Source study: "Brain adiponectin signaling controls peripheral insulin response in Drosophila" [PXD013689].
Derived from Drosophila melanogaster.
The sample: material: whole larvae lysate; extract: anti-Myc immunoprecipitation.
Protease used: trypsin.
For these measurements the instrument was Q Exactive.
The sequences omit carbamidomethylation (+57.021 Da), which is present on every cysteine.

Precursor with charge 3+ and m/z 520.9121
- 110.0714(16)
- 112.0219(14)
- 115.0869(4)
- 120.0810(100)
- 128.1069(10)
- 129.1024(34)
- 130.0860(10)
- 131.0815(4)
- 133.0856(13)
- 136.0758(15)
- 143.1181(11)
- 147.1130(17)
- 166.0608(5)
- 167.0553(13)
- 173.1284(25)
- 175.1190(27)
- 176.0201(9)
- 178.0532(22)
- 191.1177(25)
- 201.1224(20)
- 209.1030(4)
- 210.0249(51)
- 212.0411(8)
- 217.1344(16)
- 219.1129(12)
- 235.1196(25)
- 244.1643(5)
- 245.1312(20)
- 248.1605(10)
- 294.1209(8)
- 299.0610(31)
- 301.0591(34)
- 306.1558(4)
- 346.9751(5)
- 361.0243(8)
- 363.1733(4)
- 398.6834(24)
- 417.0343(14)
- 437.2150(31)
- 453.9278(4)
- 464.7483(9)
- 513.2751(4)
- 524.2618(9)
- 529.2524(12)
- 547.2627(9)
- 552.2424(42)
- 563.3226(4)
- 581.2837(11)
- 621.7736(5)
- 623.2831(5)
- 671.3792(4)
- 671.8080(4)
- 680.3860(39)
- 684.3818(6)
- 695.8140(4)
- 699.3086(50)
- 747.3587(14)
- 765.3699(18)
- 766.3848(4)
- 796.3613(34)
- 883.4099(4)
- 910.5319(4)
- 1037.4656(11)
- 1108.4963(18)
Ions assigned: y1 +R at 175.1190, y3 +FD at 437.2150, y4 +D at 552.2424, y5 +F at 699.3086, y6 +P at 796.3613, y6^2 at 398.6834, y9 +GPS at 1037.4656, y10 +A at 1108.4963, y11^2 +H at 623.2831, y12^2 +P at 671.8080, b2 +FA at 219.1129, b5 +PHA at 524.2618, b6 +G at 581.2837, b8 +PS at 765.3699, b8-H2O at 747.3587, a2 at 191.1177, int HA at 209.1030, int PH at 235.1196, int APH at 306.1558, int PHAGPS at 547.2627, H immonium at 110.0714, F immonium at 120.0810
Assignment: FAPHAGPSPFDFDR
Confidence: very strong
Other candidates: none
Molecular formula: C73H97N19O20
Theoretical neutral mass: 1559.7157 Da
Mass error: -0.8 ppm
Explained intensity: 48%
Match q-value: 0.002
Protein match: CG15784 (CG15784, F6J3G4)
Taxon: Drosophila melanogaster
Termini: one end was not made by the enzyme
Residues whose order the peaks leave open: F1-A2, P7-S8, F12-D13